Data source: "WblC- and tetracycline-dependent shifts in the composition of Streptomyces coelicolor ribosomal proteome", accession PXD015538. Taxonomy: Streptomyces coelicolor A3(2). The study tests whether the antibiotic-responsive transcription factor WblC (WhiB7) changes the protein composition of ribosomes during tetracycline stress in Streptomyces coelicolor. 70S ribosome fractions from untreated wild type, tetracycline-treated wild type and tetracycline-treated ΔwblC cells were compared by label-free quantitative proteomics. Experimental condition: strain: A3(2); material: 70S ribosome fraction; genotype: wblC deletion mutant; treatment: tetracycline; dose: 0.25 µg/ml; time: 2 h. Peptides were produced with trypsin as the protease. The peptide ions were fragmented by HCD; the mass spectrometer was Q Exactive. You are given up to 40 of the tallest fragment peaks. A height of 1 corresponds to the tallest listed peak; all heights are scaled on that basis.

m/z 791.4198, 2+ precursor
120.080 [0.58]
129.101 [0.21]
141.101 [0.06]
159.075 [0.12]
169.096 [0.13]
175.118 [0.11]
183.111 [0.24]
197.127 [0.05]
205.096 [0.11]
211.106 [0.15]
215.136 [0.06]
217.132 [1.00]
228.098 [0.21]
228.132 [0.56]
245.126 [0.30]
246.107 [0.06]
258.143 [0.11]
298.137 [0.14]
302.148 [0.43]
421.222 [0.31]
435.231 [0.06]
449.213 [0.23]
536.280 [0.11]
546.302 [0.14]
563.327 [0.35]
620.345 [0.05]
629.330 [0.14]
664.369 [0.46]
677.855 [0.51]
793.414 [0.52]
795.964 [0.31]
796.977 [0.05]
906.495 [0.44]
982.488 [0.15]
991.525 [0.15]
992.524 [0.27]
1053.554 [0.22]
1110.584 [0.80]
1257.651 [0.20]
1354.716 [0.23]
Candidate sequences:
* INPFGFIETPYRK (confident)
Modifications: none; Calculated monoisotopic mass: 1580.8351 Da; Precursor mass error: -6.4 ppm; Intensity explained: 71%; Bonds covered: 8 of 12; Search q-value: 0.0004; Protein match: DNA-directed RNA polymerase subunit beta (rpoB, Q9L0L0); Protein's organism: Streptomyces coelicolor; Observed mass: 1580.825 Da; Order taken from the database: I1-N2, P10-K13
Peaks accounted for:
imm. F 120.080
y1-18 129.101
internal-FG 205.096
b2-17 211.106
internal-PF-28 217.132
b2 228.132
internal-PF 245.126
internal-PFG 302.148
internal-PFGF 449.213
y4-17 546.302
y4 563.327
y10^2 629.330
y5 664.369
y11^2 677.855
y6 793.414
y7 906.495
y8 1053.554
y9 1110.584
y10 1257.651